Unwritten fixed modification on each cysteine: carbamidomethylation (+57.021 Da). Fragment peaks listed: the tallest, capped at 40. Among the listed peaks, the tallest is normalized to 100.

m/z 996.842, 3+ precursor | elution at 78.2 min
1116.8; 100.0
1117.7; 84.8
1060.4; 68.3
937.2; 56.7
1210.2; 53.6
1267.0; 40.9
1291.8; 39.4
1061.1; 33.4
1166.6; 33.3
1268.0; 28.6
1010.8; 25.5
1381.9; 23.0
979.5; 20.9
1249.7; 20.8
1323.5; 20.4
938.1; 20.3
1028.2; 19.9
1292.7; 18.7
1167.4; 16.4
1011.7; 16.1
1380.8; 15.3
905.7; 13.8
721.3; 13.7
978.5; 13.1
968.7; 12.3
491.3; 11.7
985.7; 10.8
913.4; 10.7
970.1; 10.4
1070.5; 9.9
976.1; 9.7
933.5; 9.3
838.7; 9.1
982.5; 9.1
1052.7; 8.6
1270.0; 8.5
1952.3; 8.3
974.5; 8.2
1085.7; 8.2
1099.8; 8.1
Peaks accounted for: 491.3 (y(4)+), 838.7 (y(14)++), 937.2 (y(16)++), 1010.8 (y(17)++), 1060.4 (y(18)++), 1116.8 (y(19)++), 1166.6 (y(20)++), 1210.2 (y(21)++), 1267.0 (y(22)++), 1323.5 (y(23)++), 968.7 (b(9)+), 1249.7 (b(22)++), 1070.5 (b(19)-NH3++ or b(19)-H2O++)
Hits:
* LNDLNSVLVM[Oxidation]PTFHVPFTDLQ[Deamidated]VPSCK, probability 0.55
* LNDLNSVLVM[Oxidation]PTFHVPFTDLQVPSCK at M+1, probability 0.20
* anything else, probability 0.25
Neutral mass: 2987.504 Da

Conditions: Derived from Homo sapiens. The protease here was trypsin. MS/MS acquired on LTQ Orbitrap Velos. Fragment m/z values are accurate only to about 0.5.